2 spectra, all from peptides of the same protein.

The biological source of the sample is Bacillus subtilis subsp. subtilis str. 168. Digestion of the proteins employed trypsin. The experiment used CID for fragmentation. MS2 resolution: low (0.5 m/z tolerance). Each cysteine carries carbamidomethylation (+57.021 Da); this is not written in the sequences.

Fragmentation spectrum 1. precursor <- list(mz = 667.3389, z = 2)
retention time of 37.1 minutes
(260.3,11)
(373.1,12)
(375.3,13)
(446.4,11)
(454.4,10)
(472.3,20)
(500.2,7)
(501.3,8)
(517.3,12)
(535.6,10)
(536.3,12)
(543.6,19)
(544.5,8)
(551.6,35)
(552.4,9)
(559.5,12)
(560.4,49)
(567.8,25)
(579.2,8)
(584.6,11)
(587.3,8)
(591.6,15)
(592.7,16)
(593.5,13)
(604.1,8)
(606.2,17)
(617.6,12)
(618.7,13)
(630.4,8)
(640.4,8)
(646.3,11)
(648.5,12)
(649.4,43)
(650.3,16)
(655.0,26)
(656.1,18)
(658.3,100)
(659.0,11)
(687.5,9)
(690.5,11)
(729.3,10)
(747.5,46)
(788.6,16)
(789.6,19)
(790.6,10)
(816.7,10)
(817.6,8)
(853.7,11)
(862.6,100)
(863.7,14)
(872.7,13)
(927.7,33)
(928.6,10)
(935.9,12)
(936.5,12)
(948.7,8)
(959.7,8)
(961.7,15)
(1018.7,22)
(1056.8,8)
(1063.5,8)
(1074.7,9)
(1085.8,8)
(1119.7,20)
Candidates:
  VDTGVDSTLADLK (high, 99%)
Peak assignments:
(260.3,11) y2
(373.1,12) b4
(375.3,13) y3
(446.4,11) y4
(454.4,10) b5-H2O
(472.3,20) b5
(500.2,7) ?
(501.3,8) ?
(517.3,12) ?
(535.6,10) ?
(536.3,12) ?
(543.6,19) ?
(544.5,8) ?
(551.6,35) y11-H2O++
(552.4,9) ?
(559.5,12) y5
(560.4,49) y11++
(567.8,25) ?
(579.2,8) ?
(584.6,11) ?
(587.3,8) b6
(591.6,15) ?
(592.7,16) ?
(593.5,13) ?
(604.1,8) ?
(606.2,17) ?
(617.6,12) ?
(618.7,13) ?
(630.4,8) ?
(640.4,8) ?
(646.3,11) ?
(648.5,12) ?
(649.4,43) ?
(650.3,16) ?
(655.0,26) ?
(656.1,18) ?
(658.3,100) prec-H2O++
(659.0,11) ?
(687.5,9) ?
(690.5,11) ?
(729.3,10) ?
(747.5,46) y7
(788.6,16) ?
(789.6,19) ?
(790.6,10) ?
(816.7,10) ?
(817.6,8) ?
(853.7,11) ?
(862.6,100) y8
(863.7,14) y8 M+1
(872.7,13) ?
(927.7,33) ?
(928.6,10) ?
(935.9,12) ?
(936.5,12) ?
(948.7,8) ?
(959.7,8) b10
(961.7,15) y9
(1018.7,22) y10
(1056.8,8) ?
(1063.5,8) ?
(1074.7,9) b11
(1085.8,8) ?
(1119.7,20) y11

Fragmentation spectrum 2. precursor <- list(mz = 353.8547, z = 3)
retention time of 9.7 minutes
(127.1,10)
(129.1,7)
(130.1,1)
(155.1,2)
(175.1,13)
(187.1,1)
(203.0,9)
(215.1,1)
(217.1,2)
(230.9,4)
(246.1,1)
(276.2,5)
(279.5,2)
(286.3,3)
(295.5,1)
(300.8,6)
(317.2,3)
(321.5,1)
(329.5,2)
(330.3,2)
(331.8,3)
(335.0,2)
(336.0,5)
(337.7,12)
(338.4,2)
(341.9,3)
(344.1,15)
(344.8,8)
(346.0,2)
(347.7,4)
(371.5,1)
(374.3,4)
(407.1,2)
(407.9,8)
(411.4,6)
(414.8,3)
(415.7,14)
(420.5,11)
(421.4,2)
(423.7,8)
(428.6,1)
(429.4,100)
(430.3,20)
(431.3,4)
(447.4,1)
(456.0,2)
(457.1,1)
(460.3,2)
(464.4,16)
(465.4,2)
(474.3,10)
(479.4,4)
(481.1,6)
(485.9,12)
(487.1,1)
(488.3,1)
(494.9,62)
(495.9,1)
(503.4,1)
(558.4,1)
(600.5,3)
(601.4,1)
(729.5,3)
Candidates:
  AMKEPEQVK (high, 99%)
Peak assignments:
(127.1,10) ?
(129.1,7) y1-H2O
(130.1,1) ?
(155.1,2) ?
(175.1,13) a2
(187.1,1) ?
(203.0,9) b2
(215.1,1) ?
(217.1,2) ?
(230.9,4) b4++
(246.1,1) ?
(276.2,5) ?
(279.5,2) ?
(286.3,3) ?
(295.5,1) ?
(300.8,6) y5++
(317.2,3) ?
(321.5,1) ?
(329.5,2) ?
(330.3,2) ?
(331.8,3) ?
(335.0,2) ?
(336.0,5) ?
(337.7,12) ?
(338.4,2) ?
(341.9,3) ?
(344.1,15) b6++
(344.8,8) ?
(346.0,2) ?
(347.7,4) ?
(371.5,1) ?
(374.3,4) y3
(407.1,2) ?
(407.9,8) b7++
(411.4,6) ?
(414.8,3) ?
(415.7,14) ?
(420.5,11) y7-H2O++
(421.4,2) ?
(423.7,8) ?
(428.6,1) ?
(429.4,100) y7++
(430.3,20) ?
(431.3,4) ?
(447.4,1) ?
(456.0,2) ?
(457.1,1) ?
(460.3,2) ?
(464.4,16) ?
(465.4,2) ?
(474.3,10) ?
(479.4,4) ?
(481.1,6) ?
(485.9,12) y8-H2O++
(487.1,1) ?
(488.3,1) ?
(494.9,62) y8++
(495.9,1) ?
(503.4,1) ?
(558.4,1) ?
(600.5,3) y5
(601.4,1) y5 M+1
(729.5,3) y6

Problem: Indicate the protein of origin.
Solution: Cell wall-associated protease (wprA, P54423).

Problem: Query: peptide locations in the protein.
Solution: AMKEPEQVK (50-58), VDTGVDSTLADLK (461-473).

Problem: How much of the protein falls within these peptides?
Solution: 22 of the 894 residues, or 2%.